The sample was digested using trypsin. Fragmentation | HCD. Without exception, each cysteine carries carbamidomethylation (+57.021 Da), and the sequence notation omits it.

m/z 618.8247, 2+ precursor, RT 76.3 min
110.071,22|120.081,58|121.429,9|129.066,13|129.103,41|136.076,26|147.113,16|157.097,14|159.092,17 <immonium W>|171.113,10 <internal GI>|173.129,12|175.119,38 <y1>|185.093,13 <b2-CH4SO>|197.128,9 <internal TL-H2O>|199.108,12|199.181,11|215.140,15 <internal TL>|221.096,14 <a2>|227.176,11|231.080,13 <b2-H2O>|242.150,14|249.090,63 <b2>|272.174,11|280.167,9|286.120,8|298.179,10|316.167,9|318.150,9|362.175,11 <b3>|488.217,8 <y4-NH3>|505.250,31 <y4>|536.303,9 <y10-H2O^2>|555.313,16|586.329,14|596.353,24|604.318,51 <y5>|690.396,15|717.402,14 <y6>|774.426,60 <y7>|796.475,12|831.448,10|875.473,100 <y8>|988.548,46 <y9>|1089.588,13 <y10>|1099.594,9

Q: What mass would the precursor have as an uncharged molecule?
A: A neutral mass of 1235.635 Da follows from (m/z − 1.00728) × 2.

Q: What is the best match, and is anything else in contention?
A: M(+15.99)TLTGIVSWGR
Match probability: 99%

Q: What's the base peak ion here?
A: The ion at m/z 875.473 is y8, corresponding to the last 8 residues (TGIVSWGR), charge 1+.

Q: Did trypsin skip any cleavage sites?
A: None.